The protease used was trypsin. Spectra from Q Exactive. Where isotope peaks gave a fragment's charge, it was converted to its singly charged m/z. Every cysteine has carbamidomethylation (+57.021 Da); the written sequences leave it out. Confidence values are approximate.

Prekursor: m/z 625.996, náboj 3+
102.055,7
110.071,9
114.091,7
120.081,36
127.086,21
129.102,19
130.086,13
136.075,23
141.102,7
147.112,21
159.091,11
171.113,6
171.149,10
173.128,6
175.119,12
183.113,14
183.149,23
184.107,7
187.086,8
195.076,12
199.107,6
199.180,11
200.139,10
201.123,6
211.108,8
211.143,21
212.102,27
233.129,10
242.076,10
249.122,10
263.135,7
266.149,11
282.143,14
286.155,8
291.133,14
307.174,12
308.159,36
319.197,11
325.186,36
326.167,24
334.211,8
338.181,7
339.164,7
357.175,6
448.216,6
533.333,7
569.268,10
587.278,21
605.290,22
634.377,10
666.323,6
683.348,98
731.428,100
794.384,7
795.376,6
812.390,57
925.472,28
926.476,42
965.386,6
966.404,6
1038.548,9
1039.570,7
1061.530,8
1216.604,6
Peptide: QVEFTPLDGSAPTTITAK
P(correct): 90%
Elemental formula: C83H134N20O29
Monoisotopic mass: 1874.9626 Da
Backbone bonds with an ion: 8 of 17
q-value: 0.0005
Precursor neutral mass: 1874.966 Da
Annotation: 731.428 [y7]; 120.081 [imm F]; 326.167 [internal PLD]; 605.290 [b5]; 587.278 [b5-H2O]; 147.112 [y1]; 129.102 [y1-H2O]; 130.086 [y1-NH3]; 319.197 [y3]; 634.377 [y6]; 200.139 [a2]; 211.108 [b2-NH3]; 1061.530 [y11]; 533.333 [y5]; 102.055 [imm E]; 339.164 [b3-H2O]; 201.123 [y2-NH3]; 357.175 [b3]